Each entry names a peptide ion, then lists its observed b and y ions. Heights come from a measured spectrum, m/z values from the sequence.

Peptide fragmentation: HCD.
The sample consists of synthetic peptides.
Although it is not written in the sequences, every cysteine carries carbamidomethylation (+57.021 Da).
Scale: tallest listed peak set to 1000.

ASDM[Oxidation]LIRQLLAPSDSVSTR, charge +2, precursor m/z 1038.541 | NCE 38
159.0764,13 <b_2>
175.1190,261 <y_1>
274.1034,54 <b_3>
276.1666,46 <y_2>
363.1987,48 <y_3>
421.1388,28 <b_4>
462.2671,50 <y_4>
534.2228,20 <b_5>
549.2991,1000 <y_5>
647.3069,28 <b_6>
664.3260,51 <y_6>
706.8820,21 <b_13++>
715.3915,25 <y_13++>
771.9335,25 <y_14++>
828.4756,94 <y_15++>
848.4108,357 <y_8>
901.9933,74 <y_16++>
919.4479,231 <y_9>
1032.5320,192 <y_10>
1145.6161,123 <y_11>
1157.6348,21 <b_10>
1228.6719,57 <b_11>
1273.6747,137 <y_12>
1412.7566,69 <b_13>
1527.7836,18 <b_14>

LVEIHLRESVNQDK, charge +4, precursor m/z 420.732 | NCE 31
147.1128,427 <y_1>
213.1598,109 <b_2>
262.1397,248 <y_2>
342.2024,34 <b_3>
390.1983,45 <y_3>
409.2143,406 <y_10+++>
446.9090,308 <y_11+++>
488.2463,129 <y_8++>
489.9232,146 <y_12+++>
504.2412,213 <y_4>
522.9460,281 <y_13+++>
539.3062,135 <b_9++>
544.7884,609 <y_9++>
603.3097,43 <y_5>
613.3178,1000 <y_10++>
669.8599,975 <y_11++>
690.3417,41 <y_6>
734.3812,660 <y_12++>

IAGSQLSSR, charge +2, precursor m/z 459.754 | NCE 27
175.1190,17 <y_1>
185.1284,474 <b_2>
242.1499,68 <b_3>
262.1510,29 <y_2>
295.6665,21 <y_5++>
329.1819,26 <b_4>
339.1825,23 <y_6++>
349.1830,154 <y_3>
367.6932,20 <y_7++>
403.2118,64 <y_8++>
457.2405,27 <b_5>
462.2671,177 <y_4>
570.3246,7 <b_6>
590.3256,112 <y_5>
657.3566,1 <b_7>
677.3577,87 <y_6>
734.3792,1000 <y_7>
805.4163,533 <y_8>

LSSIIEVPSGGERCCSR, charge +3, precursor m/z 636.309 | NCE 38
175.1190,195 <y_1>
201.1234,485 <b_2>
262.1510,58 <y_2>
288.1554,113 <b_3>
369.6603,109 <y_5++>
401.2395,78 <b_4>
422.1816,43 <y_3>
462.6924,15 <y_7++>
491.2031,58 <y_8++>
534.7191,20 <y_9++>
582.2123,88 <y_4>
583.2455,1000 <y_10++>
632.7797,822 <y_11++>
697.3010,829 <y_12++>
738.3134,21 <y_5>
753.8430,972 <y_13++>
810.3851,149 <y_14++>
853.9011,289 <y_15++>
897.4171,202 <y_16++>
1165.4836,73 <y_10>